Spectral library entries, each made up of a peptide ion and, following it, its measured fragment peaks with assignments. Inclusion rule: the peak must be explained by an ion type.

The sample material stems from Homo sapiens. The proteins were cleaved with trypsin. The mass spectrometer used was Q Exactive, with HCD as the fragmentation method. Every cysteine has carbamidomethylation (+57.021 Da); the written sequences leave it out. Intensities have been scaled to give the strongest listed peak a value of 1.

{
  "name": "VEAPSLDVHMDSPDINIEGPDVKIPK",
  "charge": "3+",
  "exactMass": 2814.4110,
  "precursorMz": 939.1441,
  "ms2": [[229.118,1.00,"b2"],[244.165,0.63,"y2"],[853.513,0.50,"y8"],[982.559,0.49,"y9"],[201.123,0.46,"a2"],[300.155,0.27,"b3"],[1258.639,0.18,"y23(2+)"],[1209.683,0.18,"y11"],[129.102,0.16,"y1-18"],[796.491,0.16,"y7"],[584.412,0.15,"y5"],[1095.639,0.15,"y10"],[413.203,0.15,"int PSLD"],[747.336,0.14,"b14(2+)"],[1294.659,0.14,"y24(2+) 13C"],[1493.656,0.13,"b14"],[226.155,0.11,"y2-18"],[964.548,0.11,"y9-18"],[357.249,0.10,"y3"],[200.139,0.10,"int IN-28"],[228.134,0.09,"int IN"],[485.344,0.09,"y4"],[649.329,0.09,"int PSLDVH"],[147.113,0.09,"y1"],[553.336,0.08,"int PDVKI"],[1281.578,0.08,"b12"],[1003.008,0.08,"y18(2+)"],[860.894,0.08,"b16(2+)"],[213.087,0.08,"int PD"],[427.261,0.08,"y8(2+)"],[369.177,0.08,"int GPDV"],[1294.156,0.08,"y24(2+)"],[803.877,0.07,"b15(2+)"],[1606.744,0.07,"b15"],[440.214,0.06,"int PDIN"],[1720.783,0.06,"b16"],[440.251,0.06,"int PDVK"],[839.430,0.06,"y23(3+)"],[484.240,0.06,"b5"],[512.271,0.05,"int PSLDV"]]
}
Reliability: 99%

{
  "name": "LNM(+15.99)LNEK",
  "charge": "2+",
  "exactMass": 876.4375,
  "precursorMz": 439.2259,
  "ms2": [[129.102,1.00,"y1-18"],[764.359,0.69,"y6"],[700.361,0.55,"y6-64"],[650.316,0.45,"y5"],[390.198,0.41,"y3"],[586.318,0.40,"y5-64"],[503.282,0.37,"y4"],[147.113,0.33,"y1"],[228.134,0.27,"b2"],[747.333,0.25,"y6-17"],[211.108,0.21,"b2-17"],[130.086,0.21,"y1-17"],[311.171,0.20,"b3-64"],[258.144,0.17,"y2-18"],[375.170,0.16,"b3"],[276.155,0.15,"y2"],[200.139,0.13,"a2"],[373.171,0.11,"y3-17"],[358.143,0.09,"b3-17"]]
}
Reliability: 99%